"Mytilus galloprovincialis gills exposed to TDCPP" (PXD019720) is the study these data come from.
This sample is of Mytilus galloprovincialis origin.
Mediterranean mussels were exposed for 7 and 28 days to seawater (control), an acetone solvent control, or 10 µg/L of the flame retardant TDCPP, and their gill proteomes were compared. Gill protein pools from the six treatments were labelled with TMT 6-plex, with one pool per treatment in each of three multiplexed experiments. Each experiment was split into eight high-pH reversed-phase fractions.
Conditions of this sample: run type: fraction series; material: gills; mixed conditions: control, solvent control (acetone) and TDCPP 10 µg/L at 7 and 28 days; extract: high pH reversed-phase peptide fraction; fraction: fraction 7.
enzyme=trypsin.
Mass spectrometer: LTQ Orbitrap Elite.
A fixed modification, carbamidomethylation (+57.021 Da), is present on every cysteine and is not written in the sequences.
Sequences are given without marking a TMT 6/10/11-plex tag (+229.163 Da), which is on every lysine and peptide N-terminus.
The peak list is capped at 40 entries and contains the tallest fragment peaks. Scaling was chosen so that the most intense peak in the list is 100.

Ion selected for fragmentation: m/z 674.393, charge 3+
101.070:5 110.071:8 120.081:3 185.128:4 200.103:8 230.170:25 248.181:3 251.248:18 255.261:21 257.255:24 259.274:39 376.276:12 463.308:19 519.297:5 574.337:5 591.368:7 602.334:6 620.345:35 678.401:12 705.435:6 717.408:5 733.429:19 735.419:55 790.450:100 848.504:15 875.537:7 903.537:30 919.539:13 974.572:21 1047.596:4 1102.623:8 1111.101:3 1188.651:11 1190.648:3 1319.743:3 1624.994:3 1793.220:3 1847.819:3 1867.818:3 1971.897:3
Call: STTTIGLAQALGSQSK
Probability: 0.99
PTMs: only the fixed ones | Calculated monoisotopic mass: 2020.1570 Da | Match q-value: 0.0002 | Protein: C-1-tetrahydrofolate synthase, cytoplasmic (MGAL_10B025990, A0A8B6GBK5) | Position in protein: 385-400 | Precursor neutral mass: 2020.157 Da | Residues the ladder does not order: S1-T3
Interpreted peaks: {"376.276": "y1", "463.308": "y2", "591.368": "y3", "678.401": "y4", "735.419": "y5", "848.504": "y6", "919.539": "y7", "1047.596": "y8", "519.297": "b3", "620.345": "b4", "733.429": "b5", "790.450": "b6", "903.537": "b7", "974.572": "b8", "1102.623": "b9", "574.337": "y3-NH3", "717.408": "y5-H2O", "602.334": "b4-H2O", "705.435": "a5", "875.537": "a7", "185.128": "internal-LA", "200.103": "internal-AQ", "101.070": "imm. Q", "230.170": "whole tag"}